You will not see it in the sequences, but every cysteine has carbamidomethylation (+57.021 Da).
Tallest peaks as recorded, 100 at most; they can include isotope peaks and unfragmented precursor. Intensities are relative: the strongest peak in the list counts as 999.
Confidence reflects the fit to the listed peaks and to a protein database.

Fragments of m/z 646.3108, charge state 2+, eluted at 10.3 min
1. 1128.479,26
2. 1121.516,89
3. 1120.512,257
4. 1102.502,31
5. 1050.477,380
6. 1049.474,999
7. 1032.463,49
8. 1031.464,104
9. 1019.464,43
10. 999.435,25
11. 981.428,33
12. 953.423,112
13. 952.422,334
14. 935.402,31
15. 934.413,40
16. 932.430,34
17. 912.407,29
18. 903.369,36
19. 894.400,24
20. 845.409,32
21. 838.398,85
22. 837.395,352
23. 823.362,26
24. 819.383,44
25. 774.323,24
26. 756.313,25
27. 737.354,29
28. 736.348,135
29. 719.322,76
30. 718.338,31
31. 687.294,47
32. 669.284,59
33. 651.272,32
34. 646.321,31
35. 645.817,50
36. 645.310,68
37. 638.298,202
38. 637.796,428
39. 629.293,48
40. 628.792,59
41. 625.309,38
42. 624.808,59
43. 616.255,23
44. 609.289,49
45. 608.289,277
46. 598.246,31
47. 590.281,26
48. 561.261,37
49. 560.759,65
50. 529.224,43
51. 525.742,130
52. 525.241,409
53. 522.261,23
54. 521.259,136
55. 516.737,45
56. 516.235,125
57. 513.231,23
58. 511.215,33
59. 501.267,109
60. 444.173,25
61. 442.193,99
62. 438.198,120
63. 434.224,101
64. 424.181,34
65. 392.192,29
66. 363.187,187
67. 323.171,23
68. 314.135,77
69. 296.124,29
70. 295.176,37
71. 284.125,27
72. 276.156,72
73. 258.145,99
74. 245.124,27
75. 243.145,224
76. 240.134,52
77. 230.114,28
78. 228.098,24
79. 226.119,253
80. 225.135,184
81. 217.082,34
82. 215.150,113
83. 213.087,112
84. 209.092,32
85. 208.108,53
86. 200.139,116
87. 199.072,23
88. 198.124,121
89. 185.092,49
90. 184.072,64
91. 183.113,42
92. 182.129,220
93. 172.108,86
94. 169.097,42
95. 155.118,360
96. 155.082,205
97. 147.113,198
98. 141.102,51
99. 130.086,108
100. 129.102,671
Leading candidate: [Carbamyl]-KAPDTQSSASEK (0.99)
PTMs: carbamylation on the N-terminus
Precursor error: +1.4 ppm
Intensity explained: 78%
Protein match: rRNA-processing protein UTP23 homolog (UTP23, Q9BRU9)
Residues: 213-224
Species: Homo sapiens
Order not fixed by the main ion series: none
Peak assignments: 129.102 is y1-H2O | 130.086 is y1-NH3 | 141.102 is internal AP-CO | 147.113 is y1 | 169.097 is internal AP | 172.108 is b1 | 185.092 is internal PD-CO | 199.072 is internal DT-H2O | 213.087 is internal PD | 215.150 is a2 | 217.082 is internal DT | 225.135 is b2-H2O | 226.119 is b2-NH3 | 230.114 is internal TQ | 243.145 is b2 | 258.145 is y2-H2O | 276.156 is y2 | 284.125 is internal APD | 296.124 is internal PDT-H2O | 314.135 is internal PDT | 323.171 is b3-NH3 | 363.187 is y3 | 434.224 is y4 | 438.198 is b4-NH3 | 442.193 is internal PDTQ | 516.235 is y10-H2O²⁺ | 516.737 is y10-H2O²⁺ M+1 | 521.259 is y5 | 522.261 is y5 M+1 | 525.241 is y10²⁺ | 525.742 is y10²⁺ M+1 | 529.224 is internal PDTQS | 560.759 is y11²⁺ | 561.261 is y11²⁺ M+1 | 590.281 is y6-H2O | 608.289 is y6 | 609.289 is y6 M+1 | 616.255 is internal PDTQSS | 637.796 is parent-NH3²⁺ | 638.298 is parent-NH3²⁺ M+1 | 718.338 is y7-H2O | 719.322 is y7-NH3 | 736.348 is y7 | 737.354 is y7 M+1 | 819.383 is y8-H2O | 837.395 is y8 | 838.398 is y8 M+1 | 912.407 is b9-NH3 | 934.413 is y9-H2O | 935.402 is y9-NH3 | 952.422 is y9 | 953.423 is y9 M+1 | 999.435 is b10-NH3 | 1031.464 is y10-H2O | 1032.463 is y10-H2O M+1 | 1049.474 is y10 | 1050.477 is y10 M+1 | 1102.502 is y11-H2O | 1120.512 is y11 | 1121.516 is y11 M+1 | 1128.479 is b11-NH3

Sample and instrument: The sample material stems from Homo sapiens. Sample details: clinical group: histologically normal; time: adult; material: CD4+ T cells; extract: basic reversed-phase peptide fractionation; method: basic reversed-phase fractionation, LTQ Orbitrap Elite; fraction: 14. The protein sample was treated with trypsin for digestion. The peptide ions were fragmented by HCD.